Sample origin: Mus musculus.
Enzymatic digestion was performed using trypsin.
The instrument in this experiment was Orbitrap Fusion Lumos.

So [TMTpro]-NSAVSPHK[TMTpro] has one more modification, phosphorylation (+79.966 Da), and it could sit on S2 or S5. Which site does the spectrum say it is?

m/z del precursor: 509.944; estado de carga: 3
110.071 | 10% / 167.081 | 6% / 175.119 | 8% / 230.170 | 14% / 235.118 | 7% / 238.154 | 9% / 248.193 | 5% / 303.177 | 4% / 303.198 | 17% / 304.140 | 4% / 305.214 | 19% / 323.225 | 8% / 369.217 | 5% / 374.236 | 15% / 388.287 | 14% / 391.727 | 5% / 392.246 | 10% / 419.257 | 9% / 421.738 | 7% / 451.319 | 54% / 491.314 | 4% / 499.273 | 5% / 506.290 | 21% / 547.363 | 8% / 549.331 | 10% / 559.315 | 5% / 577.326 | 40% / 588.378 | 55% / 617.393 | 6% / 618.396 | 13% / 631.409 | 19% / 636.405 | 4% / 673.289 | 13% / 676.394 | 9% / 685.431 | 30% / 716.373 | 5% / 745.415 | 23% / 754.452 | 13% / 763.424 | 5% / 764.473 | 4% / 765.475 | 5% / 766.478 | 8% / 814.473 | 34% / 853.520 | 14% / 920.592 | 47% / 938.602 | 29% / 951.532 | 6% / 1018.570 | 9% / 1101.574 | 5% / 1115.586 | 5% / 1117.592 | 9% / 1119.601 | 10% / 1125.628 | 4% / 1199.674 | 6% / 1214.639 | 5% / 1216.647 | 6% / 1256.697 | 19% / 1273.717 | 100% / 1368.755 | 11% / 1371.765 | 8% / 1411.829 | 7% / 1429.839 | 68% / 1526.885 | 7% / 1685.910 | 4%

Site assignment: S5 ([TMTpro]-NSAVS[Phospho]PHK[TMTpro]). The observation of b3 at 577.326 and b4 at 676.394 is consistent with S5 and inconsistent with S2.

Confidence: 0.99
Marked peaks:
mz,ion
110.071,imm H
305.214,tag ion
419.257,b1
451.319,y1
506.290,b2
549.331,a3
559.315,b3-H2O
577.326,b3
588.378,y2
676.394,b4
685.431,y3
745.415,b5-H3PO4
754.452,y4-H3PO4
853.520,y5-H3PO4